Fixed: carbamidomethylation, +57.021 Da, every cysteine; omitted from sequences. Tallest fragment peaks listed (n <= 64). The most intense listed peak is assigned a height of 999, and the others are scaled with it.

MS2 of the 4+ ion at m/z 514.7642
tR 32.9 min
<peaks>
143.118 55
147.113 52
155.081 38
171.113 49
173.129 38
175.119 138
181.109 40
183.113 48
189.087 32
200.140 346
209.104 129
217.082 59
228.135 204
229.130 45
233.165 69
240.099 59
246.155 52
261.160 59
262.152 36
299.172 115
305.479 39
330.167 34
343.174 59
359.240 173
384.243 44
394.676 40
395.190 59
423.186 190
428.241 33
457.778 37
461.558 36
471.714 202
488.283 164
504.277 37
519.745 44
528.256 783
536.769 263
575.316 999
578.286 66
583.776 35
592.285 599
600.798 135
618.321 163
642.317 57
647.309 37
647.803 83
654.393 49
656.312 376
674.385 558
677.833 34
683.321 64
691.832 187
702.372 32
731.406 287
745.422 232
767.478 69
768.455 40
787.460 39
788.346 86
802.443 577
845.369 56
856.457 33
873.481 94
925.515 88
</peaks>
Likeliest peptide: HAEQQGHGPLQQAVSEIAR
How sure: 0.99
Other possibilities: none
Modified residues: none
Molecular formula: C86H138N30O29
Monoisotopic mass: 2055.0246 Da
Mass error: +1.5 ppm
Source protein: Carbon-nitrogen hydrolase family protein (GPY51_21835, A0A6L9JUK4)
Residues whose order the peaks leave open: H1-A2, E3-H7
Explained peaks: 143.12 -> AV-CO internal | 155.08 -> GP internal | 171.11 -> AV internal | 175.12 -> y1 | 181.11 -> a2 | 189.09 -> SE-CO internal | 209.10 -> b2 | 217.08 -> SE internal | 229.13 -> y2-NH3 | 246.16 -> y2 | 330.17 -> SEI internal | 359.24 -> y3 | 394.68 -> b7++ | 395.19 -> b11+++ | 423.19 -> b8++ | 428.24 -> y8-H2O++ | 461.56 -> b13+++ | 471.71 -> b9++ | 488.28 -> y4 | 519.75 -> b10-NH3++ | 528.26 -> b10++ | 575.32 -> y5 | 583.78 -> b11-NH3++ | 592.29 -> b11++ | 647.31 -> b12-H2O++ | 647.80 -> b12-NH3++ | 656.31 -> b12++ | 674.39 -> y6 | 683.32 -> b13-NH3++ | 691.83 -> b13++ | 745.42 -> y7 | 788.35 -> b7 | 845.37 -> b8 | 856.46 -> y8-NH3 | 873.48 -> y8
Apparently also in the isolation window: NLALNIESR (2+), giving 228.14 -> b2 | 262.15 -> y2 | 299.17 -> b3 | 504.28 -> y4 | 618.32 -> y5 | 731.41 -> y6 | 802.44 -> y7

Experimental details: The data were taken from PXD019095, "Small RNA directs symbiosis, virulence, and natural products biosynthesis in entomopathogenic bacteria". Sample: Photorhabdus laumondii. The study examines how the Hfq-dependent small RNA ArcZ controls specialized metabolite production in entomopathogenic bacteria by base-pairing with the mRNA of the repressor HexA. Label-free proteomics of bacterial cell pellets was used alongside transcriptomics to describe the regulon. The proteins were cleaved with trypsin. The data come from Q Exactive.